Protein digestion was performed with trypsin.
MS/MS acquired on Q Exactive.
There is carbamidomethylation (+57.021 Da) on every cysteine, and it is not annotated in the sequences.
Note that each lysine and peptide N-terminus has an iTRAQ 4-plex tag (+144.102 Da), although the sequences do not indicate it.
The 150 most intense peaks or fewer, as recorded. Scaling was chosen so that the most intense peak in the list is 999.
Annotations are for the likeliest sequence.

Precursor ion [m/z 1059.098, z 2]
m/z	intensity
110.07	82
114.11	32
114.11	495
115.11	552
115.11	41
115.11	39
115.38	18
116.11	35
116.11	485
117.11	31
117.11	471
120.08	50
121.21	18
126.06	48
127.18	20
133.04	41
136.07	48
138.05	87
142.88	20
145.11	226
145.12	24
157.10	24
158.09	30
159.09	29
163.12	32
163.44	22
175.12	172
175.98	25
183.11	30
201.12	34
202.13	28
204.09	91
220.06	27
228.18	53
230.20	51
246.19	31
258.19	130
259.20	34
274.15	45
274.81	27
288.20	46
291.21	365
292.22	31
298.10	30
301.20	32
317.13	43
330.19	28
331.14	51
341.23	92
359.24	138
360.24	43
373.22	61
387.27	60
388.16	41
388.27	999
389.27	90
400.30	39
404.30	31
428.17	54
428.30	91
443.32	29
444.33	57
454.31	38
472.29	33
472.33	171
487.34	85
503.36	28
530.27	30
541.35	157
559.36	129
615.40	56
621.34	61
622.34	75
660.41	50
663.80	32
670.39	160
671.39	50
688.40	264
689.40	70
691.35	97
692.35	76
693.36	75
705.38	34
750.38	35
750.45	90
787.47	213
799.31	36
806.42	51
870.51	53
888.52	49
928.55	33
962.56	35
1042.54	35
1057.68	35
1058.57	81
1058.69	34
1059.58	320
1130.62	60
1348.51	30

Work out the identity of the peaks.
291.21	y1+ +K
388.27	y2+ +P
487.34	y3+ +V
615.40	y5+ +GA
258.19	b1+ +L
359.24	b2+ +T
472.33	b3+ +L
559.36	b4+ +S
688.40	b5+ +E
787.47	b6+ +V
888.52	b7+ +T
1130.62	b10+ +GQG
341.23	b2-H2O+
454.31	b3-H2O+
541.35	b4-H2O+
670.39	b5-H2O+
870.51	b7-H2O+
230.20	a1+
444.33	a3+
660.41	a5+
157.10	VG internal
183.11	LS-H2O internal
201.12	LS internal
317.13	CVG internal
331.14	GLC internal
388.16	CVGA internal
133.04	immonium C(cam)
145.11	cleaved tag
114.11	reporter ion
114.11	reporter ion
115.11	reporter ion
115.11	reporter ion
115.11	reporter ion
116.11	reporter ion
116.11	reporter ion
117.11	reporter ion
117.11	reporter ion
259.20	b1+ isotope
292.22	y1+ isotope
360.24	b2+ isotope
389.27	y2+ isotope
671.39	b5-H2O+ isotope
689.40	b5+ isotope

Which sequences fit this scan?
LTLSEVTGQGLCVGAVPK, 0.99